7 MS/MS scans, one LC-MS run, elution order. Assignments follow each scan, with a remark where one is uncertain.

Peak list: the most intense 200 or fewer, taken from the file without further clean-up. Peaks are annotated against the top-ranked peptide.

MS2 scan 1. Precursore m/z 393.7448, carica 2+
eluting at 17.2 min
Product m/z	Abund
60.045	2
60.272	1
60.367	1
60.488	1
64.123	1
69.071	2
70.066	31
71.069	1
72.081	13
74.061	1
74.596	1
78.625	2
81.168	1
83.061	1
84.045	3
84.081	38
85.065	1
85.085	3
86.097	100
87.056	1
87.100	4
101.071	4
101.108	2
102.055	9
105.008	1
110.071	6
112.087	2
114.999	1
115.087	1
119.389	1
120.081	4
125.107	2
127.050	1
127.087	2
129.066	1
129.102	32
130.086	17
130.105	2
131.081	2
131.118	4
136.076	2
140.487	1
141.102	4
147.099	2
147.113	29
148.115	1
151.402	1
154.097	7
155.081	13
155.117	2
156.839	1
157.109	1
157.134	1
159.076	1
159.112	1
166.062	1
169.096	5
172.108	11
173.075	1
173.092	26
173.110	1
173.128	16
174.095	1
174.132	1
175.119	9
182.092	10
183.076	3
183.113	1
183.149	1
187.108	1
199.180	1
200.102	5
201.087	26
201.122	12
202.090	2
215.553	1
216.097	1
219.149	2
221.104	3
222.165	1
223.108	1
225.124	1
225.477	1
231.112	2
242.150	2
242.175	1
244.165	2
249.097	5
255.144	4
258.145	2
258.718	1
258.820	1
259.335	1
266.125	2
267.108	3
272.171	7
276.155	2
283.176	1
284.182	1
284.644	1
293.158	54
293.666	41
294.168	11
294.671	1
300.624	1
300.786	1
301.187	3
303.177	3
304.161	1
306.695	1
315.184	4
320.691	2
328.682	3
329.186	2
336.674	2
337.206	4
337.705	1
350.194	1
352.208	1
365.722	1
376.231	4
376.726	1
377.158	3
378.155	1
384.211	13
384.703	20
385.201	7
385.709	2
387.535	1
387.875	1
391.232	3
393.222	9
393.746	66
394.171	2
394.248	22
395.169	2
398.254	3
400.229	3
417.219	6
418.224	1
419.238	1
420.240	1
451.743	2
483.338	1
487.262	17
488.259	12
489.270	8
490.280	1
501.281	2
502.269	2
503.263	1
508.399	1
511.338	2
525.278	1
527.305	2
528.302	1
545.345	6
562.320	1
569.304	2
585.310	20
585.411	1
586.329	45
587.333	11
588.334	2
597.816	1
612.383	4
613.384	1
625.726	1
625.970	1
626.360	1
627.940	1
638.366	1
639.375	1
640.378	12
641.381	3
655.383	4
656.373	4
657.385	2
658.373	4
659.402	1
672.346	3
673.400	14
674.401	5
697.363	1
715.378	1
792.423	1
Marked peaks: y1 +K 147.113 | y2 +E 276.155 | y4 +RI 545.345 | b2 +GA 129.066 | b3 +I 242.150 | b4 +R 398.254 | b5 +I 511.338 | b6 +E 640.378 | b6^2+ 320.691 | y1-18 129.102 | y1-17 130.086 | y2-18 258.145 | a2 101.071 | a5 483.338 | a6 612.383 | precursor^2+ 393.746 | Imm-E-18 84.045 | Imm-K-17 84.081 | Imm-L/I 86.097 | Imm-K 101.108 | Imm-E 102.055 | Imm-R-17 112.087 | Imm-K-17 isotope 85.085 | Imm-L/I isotope 87.100 | y1-18 isotope 130.105 | y1 isotope 148.115 | precursor^2+ isotope 394.248 | a6 isotope 613.384 | b6 isotope 641.381
Peptide call: GAIRIEK (confidence 70%)
Observed mass: 785.475 Da

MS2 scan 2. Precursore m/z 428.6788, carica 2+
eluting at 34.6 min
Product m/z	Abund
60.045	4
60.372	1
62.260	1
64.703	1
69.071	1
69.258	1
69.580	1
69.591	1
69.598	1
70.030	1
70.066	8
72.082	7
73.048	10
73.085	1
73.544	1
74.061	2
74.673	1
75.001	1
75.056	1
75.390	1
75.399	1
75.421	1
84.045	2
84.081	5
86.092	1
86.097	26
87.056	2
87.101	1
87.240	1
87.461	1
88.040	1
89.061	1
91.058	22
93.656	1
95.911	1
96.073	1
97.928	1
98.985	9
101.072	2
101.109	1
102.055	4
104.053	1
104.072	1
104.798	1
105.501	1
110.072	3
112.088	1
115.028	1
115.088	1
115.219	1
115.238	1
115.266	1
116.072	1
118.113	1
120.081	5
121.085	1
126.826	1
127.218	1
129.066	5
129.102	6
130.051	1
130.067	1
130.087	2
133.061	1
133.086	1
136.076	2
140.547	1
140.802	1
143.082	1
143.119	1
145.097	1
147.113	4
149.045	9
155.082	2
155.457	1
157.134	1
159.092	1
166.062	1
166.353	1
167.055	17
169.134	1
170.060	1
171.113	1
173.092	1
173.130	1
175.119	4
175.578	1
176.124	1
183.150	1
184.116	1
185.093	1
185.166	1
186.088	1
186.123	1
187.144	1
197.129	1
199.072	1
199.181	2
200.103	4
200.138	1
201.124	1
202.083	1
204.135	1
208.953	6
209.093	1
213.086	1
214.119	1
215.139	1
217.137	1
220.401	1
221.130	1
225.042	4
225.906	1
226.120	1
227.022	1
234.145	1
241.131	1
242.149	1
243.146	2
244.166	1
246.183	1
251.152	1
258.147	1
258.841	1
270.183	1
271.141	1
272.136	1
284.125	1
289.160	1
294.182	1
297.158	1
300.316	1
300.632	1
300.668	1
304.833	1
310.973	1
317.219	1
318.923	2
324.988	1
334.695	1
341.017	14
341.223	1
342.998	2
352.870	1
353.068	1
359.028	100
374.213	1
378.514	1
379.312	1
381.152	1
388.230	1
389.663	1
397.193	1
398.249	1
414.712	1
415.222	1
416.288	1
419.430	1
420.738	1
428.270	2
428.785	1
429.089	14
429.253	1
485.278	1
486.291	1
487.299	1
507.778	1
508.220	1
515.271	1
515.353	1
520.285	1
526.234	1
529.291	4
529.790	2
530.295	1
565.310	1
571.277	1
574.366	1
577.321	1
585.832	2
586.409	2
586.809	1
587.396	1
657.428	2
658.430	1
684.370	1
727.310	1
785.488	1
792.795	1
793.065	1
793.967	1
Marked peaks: y1 +K 147.113 | y2 +F 294.182 | y3 +C 397.193 | y4 +E 526.234 | y6 +SN 727.310 | b1 +[Acetyl]-S 130.051 | y1-18 129.102 | y1-17 130.087 | y4-18 508.220 | b2-18 199.072 | a1 102.055 | Imm-S 60.045 | Imm-E-18 84.045 | Imm-K-17 84.081 | Imm-N 87.056 | Imm-K 101.109 | Imm-F 120.081 | Imm-F isotope 121.085
Peptide call: [Acetyl]-SSNECFK (confidence 90%)
From protein: CCHC-type zinc finger nucleic acid binding protein (CNBP, P62633)
Position in protein: 2-8
Species: Homo sapiens
Observed mass: 855.343 Da
Probable co-eluting peptide: AGAAAVVLGK, charge 2, m/z 428.77; its peaks: b2 129.066 | b3 200.103 | y2 204.135 | b4 271.141 | y3 317.219 | y4 416.288 | y5 515.353 | y7 657.428 | y9 785.488

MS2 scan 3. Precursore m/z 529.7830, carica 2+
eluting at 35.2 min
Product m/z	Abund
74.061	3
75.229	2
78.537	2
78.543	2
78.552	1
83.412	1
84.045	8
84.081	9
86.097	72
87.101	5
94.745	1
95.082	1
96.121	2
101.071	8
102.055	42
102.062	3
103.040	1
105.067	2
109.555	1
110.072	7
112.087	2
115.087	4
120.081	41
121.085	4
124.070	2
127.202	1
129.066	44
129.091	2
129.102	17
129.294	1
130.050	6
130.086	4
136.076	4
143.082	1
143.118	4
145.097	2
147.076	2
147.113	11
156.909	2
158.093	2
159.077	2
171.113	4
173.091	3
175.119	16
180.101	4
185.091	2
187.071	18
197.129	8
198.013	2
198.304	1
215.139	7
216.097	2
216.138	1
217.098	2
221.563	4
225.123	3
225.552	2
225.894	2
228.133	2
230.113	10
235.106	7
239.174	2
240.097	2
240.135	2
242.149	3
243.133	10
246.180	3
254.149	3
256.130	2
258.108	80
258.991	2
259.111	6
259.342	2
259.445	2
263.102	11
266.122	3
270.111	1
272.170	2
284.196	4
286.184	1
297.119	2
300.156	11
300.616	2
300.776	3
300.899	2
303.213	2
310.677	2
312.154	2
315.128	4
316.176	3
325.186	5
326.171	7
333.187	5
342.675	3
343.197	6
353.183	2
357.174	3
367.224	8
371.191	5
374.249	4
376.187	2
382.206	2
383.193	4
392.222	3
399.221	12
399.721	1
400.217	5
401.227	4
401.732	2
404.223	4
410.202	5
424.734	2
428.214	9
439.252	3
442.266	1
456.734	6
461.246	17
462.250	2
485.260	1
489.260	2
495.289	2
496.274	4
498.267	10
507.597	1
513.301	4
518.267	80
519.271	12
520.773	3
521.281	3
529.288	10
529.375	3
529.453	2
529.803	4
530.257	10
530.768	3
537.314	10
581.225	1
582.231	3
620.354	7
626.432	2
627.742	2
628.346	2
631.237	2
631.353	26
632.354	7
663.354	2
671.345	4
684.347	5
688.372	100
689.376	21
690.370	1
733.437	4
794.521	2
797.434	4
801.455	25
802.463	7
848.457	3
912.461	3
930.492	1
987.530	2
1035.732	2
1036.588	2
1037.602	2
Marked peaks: y1 +R 175.119 | y3 +GT 333.187 | y4 +A 404.223 | y5 +G 461.246 | y6 +G 518.267 | y7 +L 631.353 | y7^2+ 316.176 | y8 +G 688.372 | y9 +L 801.455 | y9^2+ 401.227 | y10 +E 930.492 | y11 +G 987.530 | b2 +AG 129.066 | b3 +E 258.108 | b4 +L 371.191 | b5 +G 428.214 | y1-17 158.093 | y8-17 671.345 | y9-18^2+ 392.222 | y11-18^2+ 485.260 | b3-18 240.097 | b4-18 353.183 | b5-18 410.202 | a2 101.071 | a3 230.113 | a4 343.197 | a5 400.217 | precursor-18^2+ 520.773 | int LG-28 143.118 | int GT 159.077 | int LG 171.113 | int GE 187.071 | int EL-28 215.139 | int EL-18 225.123 | int GLG 228.133 | int EL 243.133 | int LGL 284.196 | int GEL 300.156 | int GELG 357.174 | Imm-T 74.061 | Imm-E-18 84.045 | Imm-L/I 86.097 | Imm-E 102.055 | Imm-R-17 112.087 | Imm-L/I isotope 87.101 | b3 isotope 259.111 | y9^2+ isotope 401.732 | y5 isotope 462.250 | y6 isotope 519.271 | y7 isotope 632.354 | y8 isotope 689.376 | y9 isotope 802.463
Peptide call: AGELGLGGAGTR (confidence 99%)
From protein: Nuclear protein AMMECR1 (AMMECR1, Q9Y4X0)
Position in protein: 41-52
Species: Homo sapiens
Observed mass: 1057.551 Da

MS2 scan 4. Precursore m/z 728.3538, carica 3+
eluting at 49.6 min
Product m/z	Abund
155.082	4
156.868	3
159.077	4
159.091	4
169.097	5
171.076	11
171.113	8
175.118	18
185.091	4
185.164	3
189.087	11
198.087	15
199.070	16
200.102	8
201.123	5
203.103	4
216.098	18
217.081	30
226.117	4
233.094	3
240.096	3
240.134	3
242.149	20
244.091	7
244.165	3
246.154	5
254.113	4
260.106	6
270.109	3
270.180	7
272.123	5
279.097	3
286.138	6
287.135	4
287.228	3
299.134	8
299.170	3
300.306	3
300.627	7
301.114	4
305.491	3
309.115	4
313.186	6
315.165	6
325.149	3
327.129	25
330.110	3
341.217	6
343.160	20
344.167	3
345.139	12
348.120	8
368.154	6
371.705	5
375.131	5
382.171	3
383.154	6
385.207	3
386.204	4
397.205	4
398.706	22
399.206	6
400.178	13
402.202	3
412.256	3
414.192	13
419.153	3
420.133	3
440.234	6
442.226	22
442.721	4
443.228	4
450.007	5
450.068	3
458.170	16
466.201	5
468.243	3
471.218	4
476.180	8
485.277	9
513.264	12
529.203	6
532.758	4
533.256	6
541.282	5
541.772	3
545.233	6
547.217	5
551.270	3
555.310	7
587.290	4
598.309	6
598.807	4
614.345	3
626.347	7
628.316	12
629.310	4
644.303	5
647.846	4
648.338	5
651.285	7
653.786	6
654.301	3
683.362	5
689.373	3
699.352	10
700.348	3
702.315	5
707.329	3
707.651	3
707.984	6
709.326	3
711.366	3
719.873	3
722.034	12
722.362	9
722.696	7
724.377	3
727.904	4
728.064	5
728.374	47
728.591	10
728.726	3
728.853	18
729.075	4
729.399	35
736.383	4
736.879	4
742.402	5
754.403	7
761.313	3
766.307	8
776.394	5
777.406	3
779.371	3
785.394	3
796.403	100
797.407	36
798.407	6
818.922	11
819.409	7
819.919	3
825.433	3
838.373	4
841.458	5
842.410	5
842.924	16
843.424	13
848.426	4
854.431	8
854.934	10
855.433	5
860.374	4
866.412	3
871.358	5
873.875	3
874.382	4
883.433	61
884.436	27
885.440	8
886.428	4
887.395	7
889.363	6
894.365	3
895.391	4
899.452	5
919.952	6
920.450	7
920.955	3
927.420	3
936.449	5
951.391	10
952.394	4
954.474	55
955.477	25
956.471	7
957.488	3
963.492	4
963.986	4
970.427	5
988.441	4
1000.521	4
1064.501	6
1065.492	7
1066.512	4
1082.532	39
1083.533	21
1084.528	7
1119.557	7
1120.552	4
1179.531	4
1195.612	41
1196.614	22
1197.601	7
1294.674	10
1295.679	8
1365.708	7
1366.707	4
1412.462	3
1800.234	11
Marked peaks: y1 +R 175.118 | y4 +GM[Oxidation]S 466.201 | y6 +GQ 651.285 | y7 +D 766.307 | y8 +Q 894.365 | y9 +G 951.391 | y17^2+ 919.952 | b2 +SE 217.081 | b4 +KG 402.202 | b6 +VI 614.345 | b7 +Q 742.402 | b7^2+ 371.705 | b8 +V 841.458 | b10 +YD 1119.557 | y6-64 587.290 | y7-64 702.315 | y9-64 887.395 | b2-18 199.070 | b6-17^2+ 299.170 | b10-18^2+ 551.270 | a2 189.087 | y17^2+ isotope 920.450 | y17^2+ 2nd isotope 920.955 | y9 isotope 952.394 | b10 isotope 1120.552
Peptide call: SEKGVIQVYDLGQDGQGM[Oxidation]SR (confidence 90%)
From protein: Nuclear pore complex protein Nup155 (NUP155, O75694)
Position in protein: 295-314
Species: Homo sapiens
Observed mass: 2182.040 Da

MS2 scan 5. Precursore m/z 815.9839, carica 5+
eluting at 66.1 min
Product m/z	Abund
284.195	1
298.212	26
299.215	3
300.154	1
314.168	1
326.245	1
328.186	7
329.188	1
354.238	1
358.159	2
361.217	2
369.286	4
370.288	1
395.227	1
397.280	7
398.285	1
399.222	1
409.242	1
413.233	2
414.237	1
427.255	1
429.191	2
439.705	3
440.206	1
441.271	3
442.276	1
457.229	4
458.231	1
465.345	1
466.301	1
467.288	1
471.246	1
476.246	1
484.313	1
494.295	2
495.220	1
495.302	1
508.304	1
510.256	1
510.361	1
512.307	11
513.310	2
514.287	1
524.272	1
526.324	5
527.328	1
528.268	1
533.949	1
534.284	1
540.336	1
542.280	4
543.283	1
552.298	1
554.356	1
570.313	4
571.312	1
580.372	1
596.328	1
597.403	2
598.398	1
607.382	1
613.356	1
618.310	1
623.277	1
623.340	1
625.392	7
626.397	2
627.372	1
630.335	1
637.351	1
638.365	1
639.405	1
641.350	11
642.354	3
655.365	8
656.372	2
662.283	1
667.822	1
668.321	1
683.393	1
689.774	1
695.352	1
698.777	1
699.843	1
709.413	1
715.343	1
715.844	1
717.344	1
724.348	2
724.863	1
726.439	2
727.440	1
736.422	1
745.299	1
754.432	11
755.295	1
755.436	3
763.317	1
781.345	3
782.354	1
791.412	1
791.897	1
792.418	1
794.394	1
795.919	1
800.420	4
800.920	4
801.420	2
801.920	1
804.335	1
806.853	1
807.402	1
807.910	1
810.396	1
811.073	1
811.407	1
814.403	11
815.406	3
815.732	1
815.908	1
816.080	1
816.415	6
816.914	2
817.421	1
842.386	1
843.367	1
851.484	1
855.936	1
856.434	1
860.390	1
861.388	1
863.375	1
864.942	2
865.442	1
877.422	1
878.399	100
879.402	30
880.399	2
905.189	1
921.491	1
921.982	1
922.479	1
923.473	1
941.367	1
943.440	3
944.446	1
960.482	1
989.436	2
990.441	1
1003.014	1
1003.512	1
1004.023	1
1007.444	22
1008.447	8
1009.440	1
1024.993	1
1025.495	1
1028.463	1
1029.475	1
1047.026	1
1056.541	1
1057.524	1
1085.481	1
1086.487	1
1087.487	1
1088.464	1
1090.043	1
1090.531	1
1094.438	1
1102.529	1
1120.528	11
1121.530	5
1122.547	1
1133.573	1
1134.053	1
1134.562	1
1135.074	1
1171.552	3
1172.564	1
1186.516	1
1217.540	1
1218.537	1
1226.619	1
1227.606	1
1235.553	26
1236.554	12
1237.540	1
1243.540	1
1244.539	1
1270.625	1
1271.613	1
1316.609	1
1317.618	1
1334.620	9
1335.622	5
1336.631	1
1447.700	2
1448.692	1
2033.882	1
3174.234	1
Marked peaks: y6 810.396 | y11^2+ 695.352 | y13^2+ +PL 800.420 | y13^3+ 533.949 | y14^2+ +E 864.942 | y15^2+ +L 921.491 | y16^2+ +Y 1003.014 | y18^2+ +SS 1090.043 | y19^2+ +S 1133.573 | y21^2+ +SV 1226.619 | b6 662.283 | b7 +T 763.317 | b10 +DSE 1094.438 | b13^2+ +TNS 698.777 | y13-18^2+ 791.412 | y13-17^2+ 791.897 | y14-18^2+ 855.936 | b13-18^2+ 689.774 | b15-17^2+ 804.335 | y13^3+ isotope 534.284 | y13^2+ isotope 800.920 | y13^2+ 2nd isotope 801.420 | y13^2+ 3rd isotope 801.920 | y14-18^2+ isotope 856.434 | y14^2+ isotope 865.442 | y16^2+ isotope 1003.512
Peptide call: SMDKEATDSETNSEVSVSSSYLEPLDLTHIHFNQHK (confidence 60%)
Observed mass: 4074.883 Da
Probable co-eluting peptide: AILVDLEPGTM[Oxidation]DSVR, charge 2, m/z 816.42; its peaks: b3 298.212 | y3 361.217 | b4 397.280 | y4 476.246 | b5 512.307 | y5 623.277 | b6 625.392 | b7 754.432 | b8 851.484 | y8 878.399 | y9 1007.444 | y10 1120.528 | y11 1235.553 | b12 1271.613 | y12 1334.620 | y13 1447.700

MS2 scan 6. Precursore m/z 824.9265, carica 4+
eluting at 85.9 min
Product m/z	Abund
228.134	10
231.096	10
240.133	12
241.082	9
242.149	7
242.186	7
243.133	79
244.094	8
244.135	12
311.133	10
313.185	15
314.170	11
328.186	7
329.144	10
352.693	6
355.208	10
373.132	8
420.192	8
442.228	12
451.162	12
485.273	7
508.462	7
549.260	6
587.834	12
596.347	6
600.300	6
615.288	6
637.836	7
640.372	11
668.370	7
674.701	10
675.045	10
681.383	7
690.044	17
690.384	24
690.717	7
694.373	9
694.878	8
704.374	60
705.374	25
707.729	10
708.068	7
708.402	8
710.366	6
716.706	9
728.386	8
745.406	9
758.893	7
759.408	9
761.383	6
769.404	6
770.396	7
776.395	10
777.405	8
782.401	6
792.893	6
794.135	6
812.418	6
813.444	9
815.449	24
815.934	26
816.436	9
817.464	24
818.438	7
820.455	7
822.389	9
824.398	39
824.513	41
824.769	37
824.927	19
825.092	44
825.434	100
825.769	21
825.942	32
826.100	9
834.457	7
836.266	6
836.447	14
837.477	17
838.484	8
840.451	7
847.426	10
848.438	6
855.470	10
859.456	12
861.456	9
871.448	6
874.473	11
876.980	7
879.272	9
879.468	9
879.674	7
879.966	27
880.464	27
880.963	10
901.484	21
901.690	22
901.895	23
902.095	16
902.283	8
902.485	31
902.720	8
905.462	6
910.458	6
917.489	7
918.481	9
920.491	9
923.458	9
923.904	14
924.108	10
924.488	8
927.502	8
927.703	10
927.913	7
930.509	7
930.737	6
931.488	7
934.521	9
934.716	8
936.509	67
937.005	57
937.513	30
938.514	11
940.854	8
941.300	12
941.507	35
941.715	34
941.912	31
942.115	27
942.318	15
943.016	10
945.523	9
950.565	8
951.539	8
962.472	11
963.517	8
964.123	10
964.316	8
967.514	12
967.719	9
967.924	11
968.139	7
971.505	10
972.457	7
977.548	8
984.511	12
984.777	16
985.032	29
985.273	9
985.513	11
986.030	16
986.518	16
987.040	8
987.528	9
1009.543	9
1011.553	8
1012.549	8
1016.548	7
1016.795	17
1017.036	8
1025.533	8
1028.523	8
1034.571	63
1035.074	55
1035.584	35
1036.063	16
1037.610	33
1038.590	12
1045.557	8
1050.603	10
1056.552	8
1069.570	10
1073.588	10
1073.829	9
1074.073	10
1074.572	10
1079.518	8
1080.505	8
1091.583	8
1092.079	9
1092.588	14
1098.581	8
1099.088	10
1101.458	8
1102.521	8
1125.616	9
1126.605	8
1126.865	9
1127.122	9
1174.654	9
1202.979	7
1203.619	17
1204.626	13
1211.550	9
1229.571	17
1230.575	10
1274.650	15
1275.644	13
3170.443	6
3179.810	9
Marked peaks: y6 704.374 | y6^2+ 352.693 | y7 +L 817.464 | y10 +EEK 1203.619 | y11 +A 1274.650 | y11^2+ 637.836 | y12^2+ +L 694.373 | y13^2+ +E 758.893 | y14^2+ +L 815.449 | y15^2+ +E 879.966 | y16^2+ +L 936.509 | y18^2+ +PV 1034.571 | y18^3+ 690.044 | y19^2+ +N 1091.583 | y28^3+ 1056.552 | b11 1229.571 | b11^2+ 615.288 | y15-17^2+ 871.448 | y16-18^2+ 927.502 | y17-17^2+ 977.548 | y20-17^2+ 1126.605 | b2-18 241.082 | b7-18 822.389 | b8-18 923.458 | b10-18^2+ 549.260 | b11-18 1211.550 | b14-17^2+ 761.383 | a2 231.096 | precursor^4+ 824.927 | int ELA 314.170 | int EDQ 373.132 | int PLTSSN 600.300 | int PVLELE 681.383 | y18^3+ isotope 690.384 | y18^3+ 2nd isotope 690.717 | y12^2+ isotope 694.878 | y6 isotope 705.374 | y15^2+ isotope 880.464 | y15^2+ 2nd isotope 880.963 | y16^2+ isotope 937.005 | y16^2+ 2nd isotope 937.513 | y18^2+ isotope 1035.074 | y18^2+ 2nd isotope 1035.584 | y19^2+ isotope 1092.079 | y19^2+ 2nd isotope 1092.588 | y10 isotope 1204.626 | b11 isotope 1230.575 | y11 isotope 1275.644
Peptide call: EEDQKPLTSSNPVLELELAEEKLPMTLSR (confidence 90%)
From protein: Pre-mRNA-splicing factor 18 (PRPF18, Q99633)
Position in protein: 53-81
Species: Homo sapiens
Observed mass: 3295.677 Da

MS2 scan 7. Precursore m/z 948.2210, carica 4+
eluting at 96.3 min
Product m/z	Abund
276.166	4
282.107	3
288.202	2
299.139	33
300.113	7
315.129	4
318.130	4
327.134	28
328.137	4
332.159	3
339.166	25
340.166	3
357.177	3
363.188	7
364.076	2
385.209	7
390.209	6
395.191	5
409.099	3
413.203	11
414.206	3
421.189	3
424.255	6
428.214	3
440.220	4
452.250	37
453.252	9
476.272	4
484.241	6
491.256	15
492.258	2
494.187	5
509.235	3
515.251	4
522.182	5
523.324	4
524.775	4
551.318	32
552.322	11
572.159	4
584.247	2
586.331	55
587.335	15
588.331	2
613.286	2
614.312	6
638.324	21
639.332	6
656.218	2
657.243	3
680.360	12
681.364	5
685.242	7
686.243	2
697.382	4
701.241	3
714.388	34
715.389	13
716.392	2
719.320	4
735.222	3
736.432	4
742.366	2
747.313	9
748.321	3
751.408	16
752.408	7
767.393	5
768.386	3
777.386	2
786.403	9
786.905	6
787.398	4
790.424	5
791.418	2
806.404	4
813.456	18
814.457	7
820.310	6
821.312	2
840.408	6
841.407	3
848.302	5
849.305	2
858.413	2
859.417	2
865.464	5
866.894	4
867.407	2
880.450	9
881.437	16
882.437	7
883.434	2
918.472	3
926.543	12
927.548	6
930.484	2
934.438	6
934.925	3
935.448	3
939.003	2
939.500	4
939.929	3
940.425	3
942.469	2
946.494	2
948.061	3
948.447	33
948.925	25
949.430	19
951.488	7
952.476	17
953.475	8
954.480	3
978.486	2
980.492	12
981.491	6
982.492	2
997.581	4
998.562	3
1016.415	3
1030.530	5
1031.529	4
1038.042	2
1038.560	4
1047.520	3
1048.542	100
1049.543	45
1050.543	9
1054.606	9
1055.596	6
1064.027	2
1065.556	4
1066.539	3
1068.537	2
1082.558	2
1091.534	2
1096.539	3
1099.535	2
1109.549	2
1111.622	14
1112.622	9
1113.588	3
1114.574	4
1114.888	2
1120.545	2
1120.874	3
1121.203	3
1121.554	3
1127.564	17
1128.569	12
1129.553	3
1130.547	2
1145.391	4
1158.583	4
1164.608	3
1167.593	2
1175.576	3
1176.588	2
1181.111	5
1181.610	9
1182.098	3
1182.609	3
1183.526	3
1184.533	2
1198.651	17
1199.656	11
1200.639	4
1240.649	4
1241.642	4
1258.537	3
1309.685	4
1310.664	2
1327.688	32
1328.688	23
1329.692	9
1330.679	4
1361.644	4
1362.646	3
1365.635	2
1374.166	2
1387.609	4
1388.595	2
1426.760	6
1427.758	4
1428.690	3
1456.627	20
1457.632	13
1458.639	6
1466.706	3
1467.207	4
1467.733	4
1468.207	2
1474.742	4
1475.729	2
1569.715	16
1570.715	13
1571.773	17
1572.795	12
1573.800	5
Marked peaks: y3 +SEK 363.188 | y4 +L 476.272 | y6 +FL 736.432 | y7 +E 865.464 | y8 +D 980.492 | y9 +F 1127.564 | y10 +I 1240.649 | y11 +S 1327.688 | y12 +F 1474.742 | y13 +P 1571.773 | y13^2+ 786.403 | y21^2+ 1181.111 | y23^2+ +EQ 1309.685 | y25^2+ +WQ 1466.706 | y29^3+ 1120.545 | b3 +ETS 318.130 | b8 858.413 | b21^2+ 1158.583 | y9-18 1109.549 | y11-17 1310.664 | y13-18^2+ 777.386 | b3-18 300.113 | b4-18 413.203 | b5-18 484.241 | b6-18 613.286 | b8-18 840.408 | b15-18^2+ 866.894 | b15-17^2+ 867.407 | b4-18 isotope 414.206 | y13^2+ isotope 786.905 | b8-18 isotope 841.407 | b8 isotope 859.417 | y8 isotope 981.491 | y8 2nd isotope 982.492 | y29^3+ isotope 1120.874 | y29^3+ 2nd isotope 1121.203 | y9 isotope 1128.569 | y21^2+ isotope 1181.610 | y10 isotope 1241.642 | y11 isotope 1328.688 | y11 2nd isotope 1329.692 | y25^2+ isotope 1467.207
Peptide call: ETSLAENIWQEQPHSKGPSVPFSIFDEFLLSEK (confidence 90%)
From protein: Mitotic checkpoint serine/threonine-protein kinase BUB1 beta (BUB1B, O60566)
Position in protein: 507-539
Species: Homo sapiens
Observed mass: 3788.855 Da

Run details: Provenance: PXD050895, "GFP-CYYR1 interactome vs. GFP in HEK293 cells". Sample origin: Homo sapiens. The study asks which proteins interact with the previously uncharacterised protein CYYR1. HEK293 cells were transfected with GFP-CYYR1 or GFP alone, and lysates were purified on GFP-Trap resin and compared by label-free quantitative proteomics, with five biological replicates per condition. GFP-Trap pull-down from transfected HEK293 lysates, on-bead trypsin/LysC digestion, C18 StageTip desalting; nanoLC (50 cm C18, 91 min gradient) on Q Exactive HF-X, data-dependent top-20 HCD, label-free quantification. Conditions of this sample: strain: HEK293; material: cell lysate; extract: GFP-Trap affinity pull-down. Peptides were generated by digestion with trypsin. Which instrument and fragmentation? Q Exactive HF-X and HCD.